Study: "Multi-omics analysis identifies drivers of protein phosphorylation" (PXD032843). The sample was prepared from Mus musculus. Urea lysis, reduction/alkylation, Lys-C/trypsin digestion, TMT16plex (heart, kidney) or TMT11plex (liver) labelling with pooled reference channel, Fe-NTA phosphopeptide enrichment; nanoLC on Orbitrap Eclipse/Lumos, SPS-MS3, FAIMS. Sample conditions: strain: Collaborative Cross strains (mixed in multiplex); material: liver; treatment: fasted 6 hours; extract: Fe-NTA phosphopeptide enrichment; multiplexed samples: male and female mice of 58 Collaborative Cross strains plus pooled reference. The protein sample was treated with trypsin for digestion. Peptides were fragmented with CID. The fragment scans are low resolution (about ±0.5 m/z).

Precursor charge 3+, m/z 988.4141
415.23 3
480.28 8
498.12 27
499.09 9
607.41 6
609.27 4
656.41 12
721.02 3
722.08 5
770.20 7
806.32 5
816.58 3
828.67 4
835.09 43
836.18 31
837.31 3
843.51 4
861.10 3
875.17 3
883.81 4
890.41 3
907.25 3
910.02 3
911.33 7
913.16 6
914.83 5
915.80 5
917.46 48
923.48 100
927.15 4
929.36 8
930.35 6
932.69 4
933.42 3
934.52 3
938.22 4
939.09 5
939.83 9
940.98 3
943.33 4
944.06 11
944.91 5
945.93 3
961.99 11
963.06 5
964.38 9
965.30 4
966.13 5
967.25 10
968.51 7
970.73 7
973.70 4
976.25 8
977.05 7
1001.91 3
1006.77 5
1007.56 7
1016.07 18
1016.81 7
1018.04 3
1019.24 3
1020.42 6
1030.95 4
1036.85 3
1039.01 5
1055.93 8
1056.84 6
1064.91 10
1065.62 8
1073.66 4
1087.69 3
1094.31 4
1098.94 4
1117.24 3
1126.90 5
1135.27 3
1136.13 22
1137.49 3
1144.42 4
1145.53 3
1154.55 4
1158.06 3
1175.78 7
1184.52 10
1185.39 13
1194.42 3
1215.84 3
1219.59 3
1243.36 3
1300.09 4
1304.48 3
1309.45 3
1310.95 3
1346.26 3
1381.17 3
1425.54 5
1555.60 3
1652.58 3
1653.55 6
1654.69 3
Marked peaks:
* 415.23 = b2
* 480.28 = y4
* 498.12 = b3-98 or b8-98^2
* 609.27 = y5
* 656.41 = y11^2
* 835.09 = y7
* 875.17 = b15-98^2
* 923.48 = b15^2
* 964.38 = y17^2
* 1016.07 = b17-98^2
* 1064.91 = b17^2 or b18-98^2
* 1136.13 = y20^2
* 1184.52 = y21^2
* 1309.45 = b10
* 1346.26 = b23-98^2
* 1652.58 = b13
Peptide call: [TMT6plex]-GQT[Phospho]PLTEGSEDLDGHS[Phospho]DPEESFAR
Est. probability: 98%
Also possible: none close
Molecular formula: C114[13C]4H182N31[15N]O53P2 | Protein match: Reticulophagy regulator 3 (Retreg3, Q9CQV4) | Residues: 305-328 | Neutral mass: 2962.220 Da